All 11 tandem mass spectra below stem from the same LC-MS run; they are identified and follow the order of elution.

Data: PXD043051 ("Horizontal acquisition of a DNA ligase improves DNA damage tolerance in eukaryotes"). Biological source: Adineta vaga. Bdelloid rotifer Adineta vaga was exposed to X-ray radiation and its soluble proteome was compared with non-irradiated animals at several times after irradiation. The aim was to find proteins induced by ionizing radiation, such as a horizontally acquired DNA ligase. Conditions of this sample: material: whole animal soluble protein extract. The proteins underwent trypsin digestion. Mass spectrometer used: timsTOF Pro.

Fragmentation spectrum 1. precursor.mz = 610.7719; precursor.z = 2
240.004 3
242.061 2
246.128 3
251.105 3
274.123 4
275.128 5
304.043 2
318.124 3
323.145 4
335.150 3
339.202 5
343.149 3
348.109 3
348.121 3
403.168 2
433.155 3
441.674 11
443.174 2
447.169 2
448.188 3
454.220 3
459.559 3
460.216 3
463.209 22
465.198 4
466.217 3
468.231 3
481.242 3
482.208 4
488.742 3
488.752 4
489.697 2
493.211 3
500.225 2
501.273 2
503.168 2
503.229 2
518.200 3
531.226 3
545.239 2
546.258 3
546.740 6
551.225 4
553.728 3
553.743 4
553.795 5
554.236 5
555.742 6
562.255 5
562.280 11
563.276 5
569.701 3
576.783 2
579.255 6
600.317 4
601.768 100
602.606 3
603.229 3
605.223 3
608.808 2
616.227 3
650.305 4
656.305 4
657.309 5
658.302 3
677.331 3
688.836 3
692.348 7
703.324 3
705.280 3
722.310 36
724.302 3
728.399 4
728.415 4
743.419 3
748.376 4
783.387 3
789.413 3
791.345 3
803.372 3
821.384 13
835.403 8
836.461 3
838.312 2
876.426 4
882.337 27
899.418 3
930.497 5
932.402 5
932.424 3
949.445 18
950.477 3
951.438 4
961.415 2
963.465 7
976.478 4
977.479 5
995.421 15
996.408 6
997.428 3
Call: QPIC(cam)C(cam)VQC(cam)R - 99%
Formula: C47H81N17O15S3
Calculated mass: 1219.5260 Da
Error: +2.6 ppm
Peak assignments:
m/z 335.150: y2
m/z 463.209: y3
m/z 562.280: y4
m/z 722.310: y5
m/z 882.337: y6
m/z 441.674: y6^2
m/z 995.421: y7
m/z 546.740: y8^2
m/z 339.202: b3
m/z 318.124: y2-NH3
m/z 705.280: y5-NH3
m/z 433.155: y6-NH3^2
m/z 489.697: y7-NH3^2
m/z 482.208: b4-NH3
m/z 601.768: parent-H2O^2
m/z 246.128: int IC(cam)-CO
m/z 274.123: int IC(cam)

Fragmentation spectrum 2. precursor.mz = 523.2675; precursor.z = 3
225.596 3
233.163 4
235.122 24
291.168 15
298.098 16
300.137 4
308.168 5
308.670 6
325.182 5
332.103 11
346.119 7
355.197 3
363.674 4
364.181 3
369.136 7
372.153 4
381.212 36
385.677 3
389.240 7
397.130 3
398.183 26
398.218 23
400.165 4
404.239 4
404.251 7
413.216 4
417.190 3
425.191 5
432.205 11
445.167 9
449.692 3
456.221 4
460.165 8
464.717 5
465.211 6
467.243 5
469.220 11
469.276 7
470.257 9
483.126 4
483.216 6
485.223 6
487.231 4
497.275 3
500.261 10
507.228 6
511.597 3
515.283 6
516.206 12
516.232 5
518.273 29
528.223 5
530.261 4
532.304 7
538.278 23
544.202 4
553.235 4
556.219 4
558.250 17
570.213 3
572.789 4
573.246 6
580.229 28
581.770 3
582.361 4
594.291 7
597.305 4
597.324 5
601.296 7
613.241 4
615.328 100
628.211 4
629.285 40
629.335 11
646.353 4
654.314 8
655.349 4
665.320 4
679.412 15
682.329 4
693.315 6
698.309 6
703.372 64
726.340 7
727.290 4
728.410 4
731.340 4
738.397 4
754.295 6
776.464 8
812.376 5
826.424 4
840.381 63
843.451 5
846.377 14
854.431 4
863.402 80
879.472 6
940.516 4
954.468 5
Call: LFHC(cam)APNIPHYAK - 99%
Formula: C73H106N20O17S
Calculated mass: 1566.7766 Da
Error: +2.6 ppm
Peak assignments:
m/z 381.212: y3
m/z 518.273: y4
m/z 615.328: y5
m/z 308.168: y5^2
m/z 728.410: y6
m/z 470.257: y8^2
m/z 654.314: y11^2
m/z 398.218: b3
m/z 558.250: b4
m/z 629.285: b5
m/z 726.340: b6
m/z 363.674: b6^2
m/z 840.381: b7
m/z 594.291: b10^2
m/z 364.181: y3-NH3
m/z 500.261: y4-H2O
m/z 413.216: y7-NH3^2
m/z 233.163: a2
m/z 601.296: a5
m/z 369.136: int HC(cam)A
m/z 398.183: int PHY
m/z 445.167: int FHC(cam)
m/z 469.220: int PHYA
m/z 516.206: int FHC(cam)A

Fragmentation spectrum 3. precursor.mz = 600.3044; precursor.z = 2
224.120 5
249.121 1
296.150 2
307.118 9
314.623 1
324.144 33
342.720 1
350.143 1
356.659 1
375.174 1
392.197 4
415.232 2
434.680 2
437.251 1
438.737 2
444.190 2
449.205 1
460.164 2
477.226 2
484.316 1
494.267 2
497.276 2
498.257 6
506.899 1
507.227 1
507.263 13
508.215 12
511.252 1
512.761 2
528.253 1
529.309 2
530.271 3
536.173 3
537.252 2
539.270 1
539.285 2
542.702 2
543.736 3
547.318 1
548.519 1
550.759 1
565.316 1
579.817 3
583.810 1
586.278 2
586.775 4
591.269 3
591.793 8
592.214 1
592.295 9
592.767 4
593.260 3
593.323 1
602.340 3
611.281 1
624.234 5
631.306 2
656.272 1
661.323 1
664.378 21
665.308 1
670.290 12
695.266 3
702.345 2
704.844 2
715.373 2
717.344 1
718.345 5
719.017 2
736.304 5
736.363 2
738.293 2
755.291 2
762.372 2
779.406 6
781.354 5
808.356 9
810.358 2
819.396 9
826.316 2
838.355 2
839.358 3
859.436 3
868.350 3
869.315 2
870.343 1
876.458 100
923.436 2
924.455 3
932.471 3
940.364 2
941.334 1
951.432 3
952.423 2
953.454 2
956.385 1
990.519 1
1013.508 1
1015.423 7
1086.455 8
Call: WHPDVQVYR - 99%
Formula: C56H78N16O14
Calculated mass: 1198.5883 Da
Error: +4.9 ppm
Peak assignments:
m/z 437.251: y3
m/z 565.316: y4
m/z 664.378: y5
m/z 779.406: y6
m/z 876.458: y7
m/z 438.737: y7^2
m/z 1013.508: y8
m/z 507.263: y8^2
m/z 324.144: b2
m/z 762.372: y6-NH3
m/z 859.436: y7-NH3
m/z 498.257: y8-H2O^2
m/z 296.150: a2
m/z 591.793: parent-NH3^2
m/z 539.285: int PDVQV
m/z 702.345: int PDVQVY
m/z 592.295: parent-NH3^2 M+1

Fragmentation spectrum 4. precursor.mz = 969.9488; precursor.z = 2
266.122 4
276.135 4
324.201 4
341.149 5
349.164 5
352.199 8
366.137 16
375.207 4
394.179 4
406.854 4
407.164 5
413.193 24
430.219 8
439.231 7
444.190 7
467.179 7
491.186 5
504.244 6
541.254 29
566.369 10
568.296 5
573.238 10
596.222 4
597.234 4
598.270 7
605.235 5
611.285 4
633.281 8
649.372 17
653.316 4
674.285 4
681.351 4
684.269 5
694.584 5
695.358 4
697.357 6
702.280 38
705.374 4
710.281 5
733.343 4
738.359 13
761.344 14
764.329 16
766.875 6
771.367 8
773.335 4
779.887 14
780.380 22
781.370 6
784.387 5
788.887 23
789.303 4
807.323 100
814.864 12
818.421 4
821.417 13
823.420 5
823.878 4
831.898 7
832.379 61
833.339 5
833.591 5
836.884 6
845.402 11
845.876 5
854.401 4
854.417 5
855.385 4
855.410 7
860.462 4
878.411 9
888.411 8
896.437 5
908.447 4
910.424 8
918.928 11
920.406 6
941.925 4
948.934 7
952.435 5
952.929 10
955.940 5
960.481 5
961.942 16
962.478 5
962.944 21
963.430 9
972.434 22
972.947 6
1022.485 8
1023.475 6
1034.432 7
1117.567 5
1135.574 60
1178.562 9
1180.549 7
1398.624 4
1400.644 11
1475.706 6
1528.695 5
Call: FQHQGYGMLLMEEAER - 99%
Formula: C84H127N23O26S2
Calculated mass: 1937.8764 Da
Error: +3.4 ppm
Peak assignments:
m/z 504.244: y4
m/z 633.281: y5
m/z 764.329: y6
m/z 1178.562: y10
m/z 1398.624: y12
m/z 832.379: y14^2
m/z 276.135: b2
m/z 413.193: b3
m/z 541.254: b4
m/z 598.270: b5
m/z 761.344: b6
m/z 823.878: y14-NH3^2
m/z 733.343: a6

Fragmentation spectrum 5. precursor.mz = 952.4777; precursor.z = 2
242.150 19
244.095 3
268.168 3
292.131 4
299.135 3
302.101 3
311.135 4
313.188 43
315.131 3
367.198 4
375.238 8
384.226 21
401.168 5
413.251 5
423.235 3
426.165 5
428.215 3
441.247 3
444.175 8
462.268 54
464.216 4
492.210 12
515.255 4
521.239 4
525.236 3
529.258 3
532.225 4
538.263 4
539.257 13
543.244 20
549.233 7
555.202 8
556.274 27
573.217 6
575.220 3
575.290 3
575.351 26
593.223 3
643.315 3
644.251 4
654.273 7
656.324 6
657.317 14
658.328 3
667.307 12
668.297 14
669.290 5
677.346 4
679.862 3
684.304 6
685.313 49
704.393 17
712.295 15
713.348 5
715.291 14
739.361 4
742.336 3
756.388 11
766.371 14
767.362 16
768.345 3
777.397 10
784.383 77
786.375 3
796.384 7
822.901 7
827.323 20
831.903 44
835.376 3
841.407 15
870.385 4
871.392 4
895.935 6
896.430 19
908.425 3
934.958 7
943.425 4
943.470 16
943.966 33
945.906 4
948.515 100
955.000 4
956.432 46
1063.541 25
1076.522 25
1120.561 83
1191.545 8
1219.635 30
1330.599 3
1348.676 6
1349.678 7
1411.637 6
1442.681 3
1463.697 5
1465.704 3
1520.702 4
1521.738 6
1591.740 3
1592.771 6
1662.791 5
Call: LQAAGDEVGDPFEISTVR - 99%
Formula: C82H130N22O30
Calculated mass: 1902.9323 Da
Error: +4.5 ppm
Peak assignments:
m/z 375.238: y3
m/z 462.268: y4
m/z 575.351: y5
m/z 704.393: y6
m/z 948.515: y8
m/z 1063.541: y9
m/z 1120.561: y10
m/z 1219.635: y11
m/z 1348.676: y12
m/z 1463.697: y13
m/z 796.384: y15^2
m/z 1662.791: y16
m/z 831.903: y16^2
m/z 895.935: y17^2
m/z 242.150: b2
m/z 313.188: b3
m/z 384.226: b4
m/z 441.247: b5
m/z 556.274: b6
m/z 685.313: b7
m/z 784.383: b8
m/z 841.407: b9
m/z 956.432: b10
m/z 1442.681: b14
m/z 822.901: y16-H2O^2
m/z 367.198: b4-NH3
m/z 423.235: b5-H2O
m/z 538.263: b6-H2O
m/z 667.307: b7-H2O
m/z 668.297: b7-NH3
m/z 766.371: b8-H2O
m/z 767.362: b8-NH3
m/z 413.251: a5
m/z 657.317: a7
m/z 756.388: a8
m/z 943.470: parent-H2O^2
m/z 943.966: parent-NH3^2
m/z 244.095: int AGD
m/z 302.101: int GDE
m/z 315.131: int AAGD
m/z 401.168: int GDEV
m/z 1349.678: y12 M+1

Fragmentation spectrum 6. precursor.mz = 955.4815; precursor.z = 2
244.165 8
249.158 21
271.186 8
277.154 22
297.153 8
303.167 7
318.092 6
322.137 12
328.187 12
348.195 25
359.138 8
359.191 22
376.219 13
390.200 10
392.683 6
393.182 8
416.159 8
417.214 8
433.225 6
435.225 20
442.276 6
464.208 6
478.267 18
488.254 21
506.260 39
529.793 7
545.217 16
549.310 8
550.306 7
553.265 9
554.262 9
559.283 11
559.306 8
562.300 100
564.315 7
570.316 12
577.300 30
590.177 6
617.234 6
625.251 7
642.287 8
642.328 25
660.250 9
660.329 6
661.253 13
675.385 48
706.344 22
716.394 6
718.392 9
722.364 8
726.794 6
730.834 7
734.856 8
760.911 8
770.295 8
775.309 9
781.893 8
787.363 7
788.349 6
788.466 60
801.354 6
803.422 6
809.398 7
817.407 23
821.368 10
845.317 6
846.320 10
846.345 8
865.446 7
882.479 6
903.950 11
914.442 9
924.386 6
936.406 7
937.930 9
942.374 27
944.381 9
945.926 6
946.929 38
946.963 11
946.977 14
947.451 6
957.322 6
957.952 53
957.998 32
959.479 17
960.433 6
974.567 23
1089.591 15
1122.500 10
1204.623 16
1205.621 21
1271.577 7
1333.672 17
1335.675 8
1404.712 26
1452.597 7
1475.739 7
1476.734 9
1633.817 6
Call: YLASAAEDDSVLLWQTK - 99%
Formula: C86H132N20O29
Calculated mass: 1908.9469 Da
Error: +0.8 ppm
Peak assignments:
m/z 376.219: y3
m/z 562.300: y4
m/z 675.385: y5
m/z 788.466: y6
m/z 974.567: y8
m/z 1089.591: y9
m/z 1204.623: y10
m/z 1333.672: y11
m/z 1404.712: y12
m/z 1475.739: y13
m/z 781.893: y14^2
m/z 1633.817: y15
m/z 817.407: y15^2
m/z 277.154: b2
m/z 348.195: b3
m/z 435.225: b4
m/z 506.260: b5
m/z 577.300: b6
m/z 706.344: b7
m/z 821.368: b8
m/z 936.406: b9
m/z 1122.500: b11
m/z 359.191: y3-NH3
m/z 865.446: y16-NH3^2
m/z 417.214: b4-H2O
m/z 488.254: b5-H2O
m/z 559.283: b6-H2O
m/z 249.158: a2
m/z 478.267: a5
m/z 946.963: parent-NH3^2
m/z 318.092: int DDS
m/z 1205.621: y10 M+1
m/z 1476.734: y13 M+1

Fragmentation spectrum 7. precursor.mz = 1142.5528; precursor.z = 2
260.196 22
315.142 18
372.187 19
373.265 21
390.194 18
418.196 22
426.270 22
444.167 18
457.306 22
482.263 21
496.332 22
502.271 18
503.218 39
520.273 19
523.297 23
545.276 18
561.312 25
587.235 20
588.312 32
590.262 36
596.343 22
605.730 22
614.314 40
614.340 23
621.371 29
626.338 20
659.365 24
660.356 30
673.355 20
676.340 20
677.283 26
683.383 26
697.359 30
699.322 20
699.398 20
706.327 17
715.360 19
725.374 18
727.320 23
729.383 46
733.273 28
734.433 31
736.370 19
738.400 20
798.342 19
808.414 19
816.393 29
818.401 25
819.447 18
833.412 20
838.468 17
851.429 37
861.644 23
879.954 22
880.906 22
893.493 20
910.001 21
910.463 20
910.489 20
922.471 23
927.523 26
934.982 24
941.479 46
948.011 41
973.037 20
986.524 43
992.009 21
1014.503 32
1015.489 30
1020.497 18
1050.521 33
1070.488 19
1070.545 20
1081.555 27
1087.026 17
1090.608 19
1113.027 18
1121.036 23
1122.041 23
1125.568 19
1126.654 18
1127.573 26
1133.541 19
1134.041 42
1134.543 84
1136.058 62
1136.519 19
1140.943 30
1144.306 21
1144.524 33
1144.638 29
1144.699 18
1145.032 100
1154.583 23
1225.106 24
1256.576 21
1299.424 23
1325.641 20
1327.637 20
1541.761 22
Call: MEELIETLAENTHNVWAAGR - 90%
Formula: C98H154N28O33S
Calculated mass: 2283.0954 Da
Error: -1.9 ppm
Peak assignments:
m/z 659.365: y6
m/z 910.463: y8
m/z 1125.568: y10
m/z 1325.641: y12
m/z 948.011: y17^2
m/z 503.218: b4
m/z 727.320: b6-H2O
m/z 941.479: b8-H2O
m/z 1256.576: b11-NH3
m/z 1133.541: parent-H2O^2
m/z 1134.041: parent-NH3^2
m/z 1134.543: parent-NH3^2 M+1

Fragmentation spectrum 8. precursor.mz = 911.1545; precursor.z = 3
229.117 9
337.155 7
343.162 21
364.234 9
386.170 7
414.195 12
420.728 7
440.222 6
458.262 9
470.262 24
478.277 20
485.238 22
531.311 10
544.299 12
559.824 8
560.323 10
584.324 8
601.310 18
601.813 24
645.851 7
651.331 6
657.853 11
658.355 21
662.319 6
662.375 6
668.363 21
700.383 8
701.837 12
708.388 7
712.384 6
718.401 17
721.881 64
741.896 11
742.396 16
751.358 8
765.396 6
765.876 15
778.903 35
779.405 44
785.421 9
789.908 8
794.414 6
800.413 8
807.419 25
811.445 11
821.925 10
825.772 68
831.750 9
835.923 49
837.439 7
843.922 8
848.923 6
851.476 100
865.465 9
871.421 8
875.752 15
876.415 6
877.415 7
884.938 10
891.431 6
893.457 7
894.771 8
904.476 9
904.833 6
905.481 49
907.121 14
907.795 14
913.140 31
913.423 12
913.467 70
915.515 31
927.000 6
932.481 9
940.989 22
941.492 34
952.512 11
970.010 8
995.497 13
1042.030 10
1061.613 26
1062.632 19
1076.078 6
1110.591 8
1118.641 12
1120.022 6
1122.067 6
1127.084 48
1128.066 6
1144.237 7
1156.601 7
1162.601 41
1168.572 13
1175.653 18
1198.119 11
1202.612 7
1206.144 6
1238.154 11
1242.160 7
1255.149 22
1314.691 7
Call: HLLNPHQVFDLQNGGPLPGLYVFR - 99%
Formula: C128H191N35O32
Calculated mass: 2730.4394 Da
Error: +0.8 ppm
Peak assignments:
m/z 584.324: y4
m/z 851.476: y7
m/z 1061.613: y9
m/z 531.311: y9^2
m/z 1118.641: y10
m/z 559.824: y10^2
m/z 1175.653: y11
m/z 865.465: y23^3
m/z 364.234: b3
m/z 478.277: b4
m/z 712.384: b6
m/z 420.728: b7^2
m/z 470.262: b8^2
m/z 601.310: b10^2
m/z 1314.691: b11
m/z 657.853: b11^2
m/z 721.881: b12^2
m/z 778.903: b13^2
m/z 807.419: b14^2
m/z 835.923: b15^2
m/z 940.989: b17^2
m/z 932.481: b17-NH3^2
m/z 905.481: parent-NH3^3
m/z 560.323: y10^2 M+1
m/z 601.813: b10^2 M+1
m/z 779.405: b13^2 M+1
m/z 941.492: b17^2 M+1

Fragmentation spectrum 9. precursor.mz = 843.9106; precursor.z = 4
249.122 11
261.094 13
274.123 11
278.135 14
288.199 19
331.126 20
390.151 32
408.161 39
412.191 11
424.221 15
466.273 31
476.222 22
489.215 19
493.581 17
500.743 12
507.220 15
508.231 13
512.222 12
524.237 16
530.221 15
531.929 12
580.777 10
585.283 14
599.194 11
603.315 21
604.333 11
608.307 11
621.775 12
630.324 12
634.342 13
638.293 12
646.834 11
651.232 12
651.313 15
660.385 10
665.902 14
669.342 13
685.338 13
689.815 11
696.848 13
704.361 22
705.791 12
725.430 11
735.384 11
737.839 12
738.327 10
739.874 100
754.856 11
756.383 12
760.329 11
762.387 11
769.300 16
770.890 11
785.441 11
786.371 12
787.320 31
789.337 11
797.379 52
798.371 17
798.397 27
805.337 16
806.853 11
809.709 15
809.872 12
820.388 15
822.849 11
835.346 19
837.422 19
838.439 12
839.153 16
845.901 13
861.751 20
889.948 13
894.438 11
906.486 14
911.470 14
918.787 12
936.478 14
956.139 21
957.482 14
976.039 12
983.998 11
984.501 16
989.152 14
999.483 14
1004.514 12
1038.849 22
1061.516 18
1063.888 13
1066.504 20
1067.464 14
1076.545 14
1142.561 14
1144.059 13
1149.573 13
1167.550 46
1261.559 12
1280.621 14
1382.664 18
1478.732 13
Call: EMFVLGDKNDQEFLLDPTVTNESFHFATK - 90%
Formula: C152H226N36O49S
Calculated mass: 3371.6020 Da
Error: +3.3 ppm
Peak assignments:
m/z 466.273: y4
m/z 603.315: y5
m/z 837.422: y7
m/z 1280.621: y11
m/z 1478.732: y13
m/z 739.874: y13^2
m/z 493.581: y13^3
m/z 797.379: y14^2
m/z 531.929: y14^3
m/z 983.998: y17^2
m/z 956.139: y25^3
m/z 989.152: y26^3
m/z 261.094: b2
m/z 408.161: b3
m/z 507.220: b4
m/z 820.388: y7-NH3
m/z 390.151: b3-H2O
m/z 489.215: b4-H2O
m/z 331.126: int NES
m/z 984.501: y17^2 M+1

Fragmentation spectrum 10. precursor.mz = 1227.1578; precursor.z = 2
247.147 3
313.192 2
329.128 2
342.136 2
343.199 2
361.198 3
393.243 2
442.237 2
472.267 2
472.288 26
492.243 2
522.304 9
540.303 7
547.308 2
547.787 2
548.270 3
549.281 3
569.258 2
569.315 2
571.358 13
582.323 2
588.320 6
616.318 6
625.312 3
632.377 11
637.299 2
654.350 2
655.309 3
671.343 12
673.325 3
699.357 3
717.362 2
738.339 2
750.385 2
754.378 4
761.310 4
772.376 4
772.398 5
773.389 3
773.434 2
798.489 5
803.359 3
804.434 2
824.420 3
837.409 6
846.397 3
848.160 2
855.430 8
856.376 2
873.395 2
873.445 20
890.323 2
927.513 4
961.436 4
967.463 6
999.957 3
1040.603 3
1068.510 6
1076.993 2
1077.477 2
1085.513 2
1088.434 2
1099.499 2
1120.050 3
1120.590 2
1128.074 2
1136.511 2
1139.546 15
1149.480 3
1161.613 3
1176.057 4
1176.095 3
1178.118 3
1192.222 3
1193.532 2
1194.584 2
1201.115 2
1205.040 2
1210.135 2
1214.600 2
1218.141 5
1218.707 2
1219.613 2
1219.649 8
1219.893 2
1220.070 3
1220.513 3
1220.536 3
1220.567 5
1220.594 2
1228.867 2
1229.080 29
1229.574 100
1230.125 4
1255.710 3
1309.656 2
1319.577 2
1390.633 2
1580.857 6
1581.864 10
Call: VPLTEMTTPDINTIENVIPTVR - 85%
Formula: C107H181N27O36S
Calculated mass: 2452.2883 Da
Error: +5.2 ppm
Peak assignments:
m/z 472.288: y4
m/z 798.489: y7
m/z 927.513: y8
m/z 1040.603: y9
m/z 1255.710: y11
m/z 1580.857: y14
m/z 540.303: b5
m/z 671.343: b6
m/z 772.398: b7
m/z 873.445: b8
m/z 1085.513: b10
m/z 1120.590: y20-NH3^2
m/z 393.243: b4-H2O
m/z 754.378: b7-H2O
m/z 855.430: b8-H2O
m/z 1218.141: parent-H2O^2
m/z 654.350: int PDINTI
m/z 673.325: int PLTEMT
m/z 1581.864: y14 M+1

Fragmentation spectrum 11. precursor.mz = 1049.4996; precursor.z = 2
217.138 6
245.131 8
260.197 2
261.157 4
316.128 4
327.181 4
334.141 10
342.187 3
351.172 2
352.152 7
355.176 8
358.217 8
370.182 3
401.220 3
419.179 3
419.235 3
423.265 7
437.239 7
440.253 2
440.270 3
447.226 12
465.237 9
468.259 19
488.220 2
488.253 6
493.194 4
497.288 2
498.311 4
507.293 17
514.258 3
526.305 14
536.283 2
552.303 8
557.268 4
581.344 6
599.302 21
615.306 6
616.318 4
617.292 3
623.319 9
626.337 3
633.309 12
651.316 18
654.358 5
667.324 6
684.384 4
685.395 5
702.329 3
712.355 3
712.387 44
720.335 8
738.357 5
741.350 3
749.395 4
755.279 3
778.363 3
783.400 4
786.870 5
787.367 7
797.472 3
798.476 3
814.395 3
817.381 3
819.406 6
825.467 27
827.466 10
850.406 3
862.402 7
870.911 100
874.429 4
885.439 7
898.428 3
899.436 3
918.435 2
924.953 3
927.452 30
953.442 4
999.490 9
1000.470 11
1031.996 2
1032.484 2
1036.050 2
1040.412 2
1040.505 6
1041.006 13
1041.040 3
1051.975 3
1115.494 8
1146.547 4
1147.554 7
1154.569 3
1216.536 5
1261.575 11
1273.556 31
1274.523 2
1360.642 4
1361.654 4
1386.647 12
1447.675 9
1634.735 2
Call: YSTLWSVDFTDDFFINK - 99%
Formula: C100H136N20O30
Calculated mass: 2096.9731 Da
Error: +5.5 ppm
Peak assignments:
m/z 261.157: y2
m/z 783.400: y6
m/z 898.428: y7
m/z 999.490: y8
m/z 1146.547: y9
m/z 1261.575: y10
m/z 1360.642: y11
m/z 1447.675: y12
m/z 817.381: y13^2
m/z 352.152: b3
m/z 465.237: b4
m/z 651.316: b5
m/z 738.357: b6
m/z 334.141: b3-H2O
m/z 447.226: b4-H2O
m/z 633.309: b5-H2O
m/z 720.335: b6-H2O
m/z 819.406: b7-H2O
m/z 437.239: a4
m/z 623.319: a5
m/z 1040.505: parent-H2O^2
m/z 899.436: y7 M+1
m/z 1041.006: parent-H2O^2 M+1
m/z 1361.654: y11 M+1